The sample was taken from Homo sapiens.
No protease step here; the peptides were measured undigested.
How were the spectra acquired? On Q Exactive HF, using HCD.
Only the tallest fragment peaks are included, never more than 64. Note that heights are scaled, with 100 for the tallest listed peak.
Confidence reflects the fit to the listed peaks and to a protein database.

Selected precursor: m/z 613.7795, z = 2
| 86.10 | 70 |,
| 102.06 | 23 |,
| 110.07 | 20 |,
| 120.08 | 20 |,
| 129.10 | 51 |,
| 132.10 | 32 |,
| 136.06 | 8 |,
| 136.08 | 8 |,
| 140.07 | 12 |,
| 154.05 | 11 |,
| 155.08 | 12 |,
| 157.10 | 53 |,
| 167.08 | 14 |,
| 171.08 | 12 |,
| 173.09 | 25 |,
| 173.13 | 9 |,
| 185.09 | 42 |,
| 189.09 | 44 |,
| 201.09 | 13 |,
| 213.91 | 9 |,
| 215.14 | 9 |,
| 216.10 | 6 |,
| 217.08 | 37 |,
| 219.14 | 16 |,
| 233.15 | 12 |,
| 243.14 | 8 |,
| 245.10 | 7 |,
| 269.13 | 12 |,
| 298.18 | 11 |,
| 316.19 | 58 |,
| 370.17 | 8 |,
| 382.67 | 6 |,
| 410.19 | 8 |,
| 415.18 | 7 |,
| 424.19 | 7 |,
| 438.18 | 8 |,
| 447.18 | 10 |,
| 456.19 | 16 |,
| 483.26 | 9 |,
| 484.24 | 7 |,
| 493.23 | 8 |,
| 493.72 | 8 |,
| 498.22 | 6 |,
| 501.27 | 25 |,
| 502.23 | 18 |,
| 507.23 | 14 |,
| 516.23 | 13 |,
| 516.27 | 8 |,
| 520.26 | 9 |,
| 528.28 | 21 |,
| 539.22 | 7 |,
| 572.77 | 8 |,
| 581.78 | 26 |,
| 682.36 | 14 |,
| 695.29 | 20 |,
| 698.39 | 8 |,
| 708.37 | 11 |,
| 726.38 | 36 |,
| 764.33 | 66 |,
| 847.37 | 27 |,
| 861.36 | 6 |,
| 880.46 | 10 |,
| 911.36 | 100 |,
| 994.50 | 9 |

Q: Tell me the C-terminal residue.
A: Leucine or isoleucine, i.e. L/I.

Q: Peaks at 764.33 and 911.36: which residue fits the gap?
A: gap=147.03; residue=methionine (M) with oxidation; residue mass=147.04

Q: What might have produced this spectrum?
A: SEFREDM(ox)PSI
ID confidence: very strong, 99%

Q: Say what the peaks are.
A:
m/z 132.10: y_1 +I
m/z 219.14: y_2 +S
m/z 316.19: y_3 +P
m/z 217.08: b_2 +SE
m/z 520.26: b_4 +FR
m/z 764.33: b_6 +ED
m/z 382.67: b_6²⁺
m/z 911.36: b_7 +M(ox)
m/z 456.19: b_7²⁺
m/z 298.18: y_3-H2O
m/z 847.37: b_7-CH4SO
m/z 447.18: b_7-H2O²⁺
m/z 539.22: b_9-H2O²⁺
m/z 189.09: a_2
m/z 581.78: prec-CH4SO²⁺
m/z 157.10: int. PS-CO
m/z 167.08: int. PS-H2O
m/z 185.09: int. PS
m/z 245.10: int. M(ox)P
m/z 86.10: immonium L/I
m/z 102.06: immonium E
m/z 120.08: immonium F

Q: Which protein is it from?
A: THO complex subunit 2 (THOC2, Q8NI27), residues 74 to 83.

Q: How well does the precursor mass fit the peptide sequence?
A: Calculated m/z: 613.7715; error: +13.0 ppm.